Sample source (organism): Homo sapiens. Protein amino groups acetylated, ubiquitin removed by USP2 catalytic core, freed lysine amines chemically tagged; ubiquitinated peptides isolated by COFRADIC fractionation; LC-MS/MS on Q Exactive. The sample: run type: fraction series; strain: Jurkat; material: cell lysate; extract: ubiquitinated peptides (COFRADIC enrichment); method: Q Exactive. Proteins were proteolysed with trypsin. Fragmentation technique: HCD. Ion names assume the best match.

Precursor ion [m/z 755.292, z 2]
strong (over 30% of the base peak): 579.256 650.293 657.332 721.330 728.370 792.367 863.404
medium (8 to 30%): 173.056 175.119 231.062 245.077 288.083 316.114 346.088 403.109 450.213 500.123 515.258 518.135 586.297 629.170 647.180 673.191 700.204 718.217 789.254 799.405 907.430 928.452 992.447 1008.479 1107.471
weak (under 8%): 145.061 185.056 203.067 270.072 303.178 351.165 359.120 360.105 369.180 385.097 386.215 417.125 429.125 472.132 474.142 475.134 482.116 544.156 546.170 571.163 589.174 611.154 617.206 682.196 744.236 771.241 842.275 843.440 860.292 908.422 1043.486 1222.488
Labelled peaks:
175.119	y1 +R
303.178	y2 +Q
450.213	y3 +M(ox)
579.256	y4 +E
650.293	y5 +A
721.330	y6 +A
792.367	y7 +A
863.404	y8 +A
992.447	y9 +E
1107.471	y10 +D
173.056	b2 +GD
288.083	b3 +D
403.109	b4 +D
518.135	b5 +D
647.180	b6 +E
718.217	b7 +A
789.254	b8 +A
860.292	b9 +A
386.215	y3-CH4SO
515.258	y4-CH4SO
586.297	y5-CH4SO
657.332	y6-CH4SO
728.370	y7-CH4SO
799.405	y8-CH4SO
928.452	y9-CH4SO
270.072	b3-H2O
385.097	b4-H2O
500.123	b5-H2O
629.170	b6-H2O
700.204	b7-H2O
771.241	b8-H2O
842.275	b9-H2O
145.061	a2
203.067	int DD-CO
231.062	int DD
245.077	int DE
316.114	int DEA
346.088	int DDD
360.105	int DDE
475.134	int DDDE
Match: GDDDDEAAAAEM(ox)QR
Estimated probability: 99%
PTMs: oxidation on M12; Theoretical neutral mass: 1508.5685 Da; Bond coverage: 12 of 13; Source protein: CREB/ATF bZIP transcription factor (CREBZF, Q9NS37); Location: 145-158; Order taken from the database: G1-D2